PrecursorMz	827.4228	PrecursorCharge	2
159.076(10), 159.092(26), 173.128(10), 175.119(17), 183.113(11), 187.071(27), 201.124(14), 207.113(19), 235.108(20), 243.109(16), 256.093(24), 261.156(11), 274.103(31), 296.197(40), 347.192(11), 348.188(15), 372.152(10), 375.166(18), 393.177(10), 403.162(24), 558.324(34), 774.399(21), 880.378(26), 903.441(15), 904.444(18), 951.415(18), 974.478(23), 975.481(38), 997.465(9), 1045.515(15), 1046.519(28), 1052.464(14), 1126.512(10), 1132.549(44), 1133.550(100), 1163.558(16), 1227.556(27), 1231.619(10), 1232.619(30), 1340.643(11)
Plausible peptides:
#1 VTIITEEM(+15.99)YPISNK (prob. 99%)
Modifications: oxidation on M8 | Chemical formula: C73H120N16O25S | Backbone bonds with an ion: 8 of 13
What each peak is:
261.156 y2
348.188 y3
558.324 y5
997.465 y8
1126.512 y9
1227.556 y10
1340.643 y11
201.124 b2
1163.558 y10-CH4SO
183.113 b2-H2O
296.197 b3-H2O
173.128 a2

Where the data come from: The sample comes from Entamoeba histolytica HM-1:IMSS. Recorded for this sample: strain: HM-1:IMSS; material: trophozoites; genotype: HA-EhRacM overexpression; treatment: DSP crosslinking; medium: BIS medium; extract: anti-HA co-immunoprecipitation eluate. Cleaved with trypsin. Instrument = Orbitrap Fusion Lumos.